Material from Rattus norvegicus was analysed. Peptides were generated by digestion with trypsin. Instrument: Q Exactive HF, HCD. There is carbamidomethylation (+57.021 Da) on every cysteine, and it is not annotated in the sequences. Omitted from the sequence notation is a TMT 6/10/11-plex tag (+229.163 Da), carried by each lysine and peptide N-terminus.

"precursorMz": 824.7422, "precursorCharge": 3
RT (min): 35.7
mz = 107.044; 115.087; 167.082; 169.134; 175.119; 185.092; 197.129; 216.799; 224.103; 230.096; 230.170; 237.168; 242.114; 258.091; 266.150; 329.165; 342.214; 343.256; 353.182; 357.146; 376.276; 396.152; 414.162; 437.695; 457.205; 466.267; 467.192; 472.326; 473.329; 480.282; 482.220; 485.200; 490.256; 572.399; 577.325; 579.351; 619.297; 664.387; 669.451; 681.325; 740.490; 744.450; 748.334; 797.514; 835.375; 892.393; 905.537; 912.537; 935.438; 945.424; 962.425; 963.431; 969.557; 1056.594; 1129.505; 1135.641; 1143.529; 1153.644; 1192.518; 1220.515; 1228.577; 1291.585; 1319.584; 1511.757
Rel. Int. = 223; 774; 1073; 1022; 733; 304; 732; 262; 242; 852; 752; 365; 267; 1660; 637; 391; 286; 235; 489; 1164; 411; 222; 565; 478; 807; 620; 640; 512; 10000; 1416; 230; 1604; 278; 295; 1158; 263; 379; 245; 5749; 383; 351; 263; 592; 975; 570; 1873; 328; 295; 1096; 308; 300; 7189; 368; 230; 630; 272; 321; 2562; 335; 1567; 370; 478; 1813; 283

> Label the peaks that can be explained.
| m/z | ion |
|---|---|
| 376.276 | y(1) +K |
| 473.329 | y(2) +P |
| 237.168 | y(2)^2+ |
| 572.399 | y(3) +V |
| 669.451 | y(4) +P |
| 740.490 | y(5) +A |
| 797.514 | y(6) +G |
| 912.537 | y(7) +N[Deamidated] |
| 969.557 | y(8) +G |
| 1056.594 | y(9) +S |
| 1153.644 | y(10) +P |
| 577.325 | y(10)^2+ |
| 490.256 | b(2) +ME |
| 619.297 | b(3) +E |
| 748.334 | b(4) +E |
| 835.375 | b(5) +S |
| 892.393 | b(6) +G |
| 963.431 | b(7) +A |
| 1220.515 | b(9) +PC |
| 1319.584 | b(10) +V |
| 1135.641 | y(10)-H2O |
| 945.424 | b(7)-H2O |
| 935.438 | a(7) |
| 1192.518 | a(9) |
| 1291.585 | a(10) |
| 167.082 | PS-H2O internal |
| 169.134 | VP-CO internal |
| 185.092 | PS internal |
| 197.129 | VP internal |
| 224.103 | PSG-H2O internal |
| 230.096 | PC-CO internal |
| 242.114 | PSG internal |
| 258.091 | PC internal |
| 414.162 | PSGN[Deamidated]G internal |
| 485.200 | PSGN[Deamidated]GA internal |
| 230.170 | whole tag |

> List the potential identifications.
MEEESGAPCVPSGN[Deamidated]GAPVPK, 99%

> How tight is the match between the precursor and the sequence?
We calculate m/z 824.7432, so the error is -1.2 ppm.

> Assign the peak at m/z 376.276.
At m/z 376.276: y(1), corresponding to the last residue (K), charge 1+.

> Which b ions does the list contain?
b2, b3, b4, b5, b6, b7, b9 and b10.

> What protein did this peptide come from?
Heterogeneous nuclear ribonucleoprotein M (Hnrnpm, Q62826), residues 18 to 37.